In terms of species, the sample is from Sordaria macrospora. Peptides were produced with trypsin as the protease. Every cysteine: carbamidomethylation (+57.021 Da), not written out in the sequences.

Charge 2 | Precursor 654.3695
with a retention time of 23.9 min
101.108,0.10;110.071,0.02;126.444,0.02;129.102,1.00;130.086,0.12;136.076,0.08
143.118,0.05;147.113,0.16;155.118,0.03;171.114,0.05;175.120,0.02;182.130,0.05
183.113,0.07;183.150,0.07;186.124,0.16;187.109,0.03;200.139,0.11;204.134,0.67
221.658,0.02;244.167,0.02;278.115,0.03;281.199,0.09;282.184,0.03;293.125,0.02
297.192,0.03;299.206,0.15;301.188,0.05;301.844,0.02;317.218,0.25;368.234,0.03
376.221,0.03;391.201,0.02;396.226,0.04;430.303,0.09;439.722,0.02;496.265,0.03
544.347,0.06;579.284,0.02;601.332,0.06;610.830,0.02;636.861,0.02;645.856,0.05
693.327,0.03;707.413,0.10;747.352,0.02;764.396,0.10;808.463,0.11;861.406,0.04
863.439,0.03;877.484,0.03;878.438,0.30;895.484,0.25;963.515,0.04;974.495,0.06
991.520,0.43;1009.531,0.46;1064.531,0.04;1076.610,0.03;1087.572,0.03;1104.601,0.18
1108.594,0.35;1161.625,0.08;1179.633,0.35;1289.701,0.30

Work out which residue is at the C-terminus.
Lysine, K.

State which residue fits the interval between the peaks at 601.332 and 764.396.
Delta = 163.064; match: tyrosine (Y) (residue mass 163.063).

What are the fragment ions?
147.11 is y1, 204.13 is y2, 317.22 is y3, 430.30 is y4, 544.35 is y5, 707.41 is y6, 808.46 is y7, 895.48 is y8, 1009.53 is y9, 1108.59 is y10, 1179.63 is y11, 200.14 is b2, 299.21 is b3, 601.33 is b6, 764.40 is b7, 878.44 is b8, 439.72 is b8²⁺, 991.52 is b9, 496.27 is b9²⁺, 1104.60 is b10, 1161.63 is b11, 129.10 is y1-H2O, 130.09 is y1-NH3, 186.12 is y2-H2O, 187.11 is y2-NH3, 877.48 is y8-H2O, 182.13 is b2-H2O, 183.11 is b2-NH3, 281.20 is b3-H2O, 282.18 is b3-NH3, 396.23 is b4-NH3, 861.41 is b8-NH3, 974.50 is b9-NH3, 1087.57 is b10-NH3, 101.11 is a1, 1076.61 is a10, 645.86 is precursor-NH3²⁺, 143.12 is internal-AV-CO, 171.11 is internal-AV, 278.12 is internal-YN, 391.20 is internal-YNL, 136.08 is imm(Y)

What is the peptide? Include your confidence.
KAVNSTYNLLGK
Probability: 99%
Could also be: none in contention

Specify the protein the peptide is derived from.
Putative signalling cascade component (pro40, Q6KCN9), residues 1045 to 1056.

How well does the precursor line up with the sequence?
Theory gives m/z 654.3695; the error is then 0.0 ppm.

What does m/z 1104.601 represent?
m/z 1104.601 = b10; the first 10 residues (KAVNSTYNLL), charge 1+.

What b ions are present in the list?
b2, b3, b6, b7, b8, b9, b10 and b11.